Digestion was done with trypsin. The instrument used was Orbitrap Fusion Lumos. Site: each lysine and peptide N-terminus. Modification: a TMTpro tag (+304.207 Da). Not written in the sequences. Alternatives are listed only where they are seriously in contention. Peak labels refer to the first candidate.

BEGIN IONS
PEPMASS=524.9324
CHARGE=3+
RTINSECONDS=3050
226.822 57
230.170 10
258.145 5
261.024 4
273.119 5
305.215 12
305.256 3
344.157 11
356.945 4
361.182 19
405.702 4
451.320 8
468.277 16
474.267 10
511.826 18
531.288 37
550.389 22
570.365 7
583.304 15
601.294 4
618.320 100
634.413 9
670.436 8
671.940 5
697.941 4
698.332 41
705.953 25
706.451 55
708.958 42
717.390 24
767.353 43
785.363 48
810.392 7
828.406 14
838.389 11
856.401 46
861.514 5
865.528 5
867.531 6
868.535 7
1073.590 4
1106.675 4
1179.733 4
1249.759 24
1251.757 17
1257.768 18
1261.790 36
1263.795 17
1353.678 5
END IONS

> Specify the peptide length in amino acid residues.
Residues: 12.

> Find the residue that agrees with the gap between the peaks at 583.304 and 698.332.
Gap 115.028: aspartate (D), residue mass 115.027.

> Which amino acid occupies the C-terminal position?
Arginine, symbol R.

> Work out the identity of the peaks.
258.145 int SAV, 273.119 y2-NH3, 305.215 cleaved tag, 344.157 y3-NH3, 361.182 y3, 468.277 b1, 474.267 y4, 531.288 y5, 583.304 b2, 601.294 y6-NH3, 618.320 y6, 698.332 b3, 717.390 y7, 767.353 b4-H2O, 785.363 b4, 828.406 a5, 838.389 b5-H2O, 856.401 b5

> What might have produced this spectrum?
YDDSAVSGIADR
Reliability: 0.99

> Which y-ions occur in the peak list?
y3, y4, y5, y6 and y7.

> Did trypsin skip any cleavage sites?
No site was missed.

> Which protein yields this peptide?
EF-hand domain-containing protein (Bd2723, Q6MJP7), residues 341 to 352.